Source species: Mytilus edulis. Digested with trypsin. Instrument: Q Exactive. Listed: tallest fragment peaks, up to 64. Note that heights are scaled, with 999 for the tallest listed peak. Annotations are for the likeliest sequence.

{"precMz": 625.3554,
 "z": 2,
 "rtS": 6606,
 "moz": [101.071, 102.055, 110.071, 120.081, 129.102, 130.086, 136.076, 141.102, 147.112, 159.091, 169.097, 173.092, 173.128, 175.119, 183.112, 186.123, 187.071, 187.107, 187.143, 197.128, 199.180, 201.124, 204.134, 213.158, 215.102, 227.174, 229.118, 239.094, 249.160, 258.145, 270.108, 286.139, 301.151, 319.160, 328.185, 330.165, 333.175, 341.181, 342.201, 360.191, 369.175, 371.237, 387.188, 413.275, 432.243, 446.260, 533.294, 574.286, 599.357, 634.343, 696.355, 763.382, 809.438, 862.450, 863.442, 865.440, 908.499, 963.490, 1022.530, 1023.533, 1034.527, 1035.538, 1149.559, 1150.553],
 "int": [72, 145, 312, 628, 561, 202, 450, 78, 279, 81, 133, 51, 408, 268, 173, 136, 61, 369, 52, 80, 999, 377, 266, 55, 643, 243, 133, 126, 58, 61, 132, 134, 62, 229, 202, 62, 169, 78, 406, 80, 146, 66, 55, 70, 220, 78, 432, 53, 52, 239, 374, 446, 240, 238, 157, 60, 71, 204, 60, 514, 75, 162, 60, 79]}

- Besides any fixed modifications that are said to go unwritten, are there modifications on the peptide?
  Negative.

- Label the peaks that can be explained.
  147.112  y1
204.134  y2
319.160  y3
432.243  y4
533.294  y5
696.355  y6
809.438  y7
908.499  y8
1023.533  y9
227.174  b2
342.201  b3
129.102  y1-H2O
130.086  y1-NH3
186.123  y2-H2O
187.107  y2-NH3
301.151  y3-H2O
258.145  y5-H2O^2+
199.180  a2
201.124  int. ID-CO
213.158  int. VI
229.118  int. ID
328.185  int. IDV
330.165  int. TLD
136.076  Y immonium

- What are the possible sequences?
  LIDVIYTLDGK (prob. 0.99)
Probable second peptide in the scan: VDATVETSLGEK (2+, m/z 624.82): b2 215.102, b3 286.139, y3 333.175, b4 387.188, y4 446.260, y6 634.343, y7 763.382, y8 862.450, y10 1034.527, y11 1149.559